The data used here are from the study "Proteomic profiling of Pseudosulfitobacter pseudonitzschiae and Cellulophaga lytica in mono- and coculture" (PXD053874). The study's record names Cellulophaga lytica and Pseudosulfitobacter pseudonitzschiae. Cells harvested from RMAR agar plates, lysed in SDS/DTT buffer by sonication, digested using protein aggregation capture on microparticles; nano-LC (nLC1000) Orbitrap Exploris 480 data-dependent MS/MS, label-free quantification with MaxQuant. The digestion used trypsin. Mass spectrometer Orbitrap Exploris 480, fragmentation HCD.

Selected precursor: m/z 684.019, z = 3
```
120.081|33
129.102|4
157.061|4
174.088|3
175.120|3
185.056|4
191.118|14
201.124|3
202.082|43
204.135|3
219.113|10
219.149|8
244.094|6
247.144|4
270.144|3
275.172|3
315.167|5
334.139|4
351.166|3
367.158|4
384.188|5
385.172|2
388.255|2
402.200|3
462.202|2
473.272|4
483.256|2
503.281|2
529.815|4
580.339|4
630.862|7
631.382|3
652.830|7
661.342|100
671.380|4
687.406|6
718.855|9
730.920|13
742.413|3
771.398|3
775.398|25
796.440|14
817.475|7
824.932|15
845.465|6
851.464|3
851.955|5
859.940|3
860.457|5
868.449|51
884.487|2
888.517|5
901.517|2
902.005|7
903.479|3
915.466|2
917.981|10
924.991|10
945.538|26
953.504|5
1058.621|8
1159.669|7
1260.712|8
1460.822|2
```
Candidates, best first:
#1 SNISVIDPFNYLNNQRR [90%]
PTMs: none | Explained intensity: 56% | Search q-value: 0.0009 | Protein: Beta-agarase (Celly_2860, F0RBM7) | Location: 312-328 | Organism: Cellulophaga lytica | Measured neutral mass: 2049.035 Da
Labelled peaks: 120.081 is Imm-F | 174.088 is a2 | 175.120 is y1 | 185.056 is b2-NH3 | 201.124 is internal-IS | 202.082 is b2 | 315.167 is b3 | 384.188 is b4-H2O | 385.172 is b4-NH3 | 402.200 is b4 | 483.256 is b5-H2O | 652.830 is y10-NH3^2 | 661.342 is y10^2 | 718.855 is y11^2 | 775.398 is y12^2 | 824.932 is y13^2 | 859.940 is y14-NH3^2 | 868.449 is y14^2 | 924.991 is y15^2